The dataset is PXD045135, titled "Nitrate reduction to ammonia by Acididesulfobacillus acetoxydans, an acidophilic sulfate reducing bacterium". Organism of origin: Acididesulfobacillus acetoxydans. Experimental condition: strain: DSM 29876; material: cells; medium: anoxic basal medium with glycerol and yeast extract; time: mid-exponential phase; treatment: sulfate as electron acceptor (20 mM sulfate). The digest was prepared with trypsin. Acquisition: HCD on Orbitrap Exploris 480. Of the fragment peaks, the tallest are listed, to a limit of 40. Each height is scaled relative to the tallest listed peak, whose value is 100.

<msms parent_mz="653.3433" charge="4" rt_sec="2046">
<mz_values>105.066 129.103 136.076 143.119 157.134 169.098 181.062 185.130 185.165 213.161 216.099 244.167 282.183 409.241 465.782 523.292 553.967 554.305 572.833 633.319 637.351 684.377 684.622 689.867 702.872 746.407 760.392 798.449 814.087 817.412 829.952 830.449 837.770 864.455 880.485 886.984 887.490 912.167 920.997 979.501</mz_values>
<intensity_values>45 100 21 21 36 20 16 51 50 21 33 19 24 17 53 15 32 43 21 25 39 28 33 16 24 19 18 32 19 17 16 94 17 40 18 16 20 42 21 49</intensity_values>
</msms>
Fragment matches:
* 864.46 = y15++
* 921.00 = y16++ +L
* 213.16 = b2 +LV
* 129.10 = y1-H2O
* 185.17 = a2
Plausible peptides:
- LVGEGGEQLGIMQVRDALHLAM(ox)EK (0.40)
- LVGEGGEQLGIM(ox)QVRDALHLAMEK (0.20)
Localization is not certain.
Neutral mass: 2609.344 Da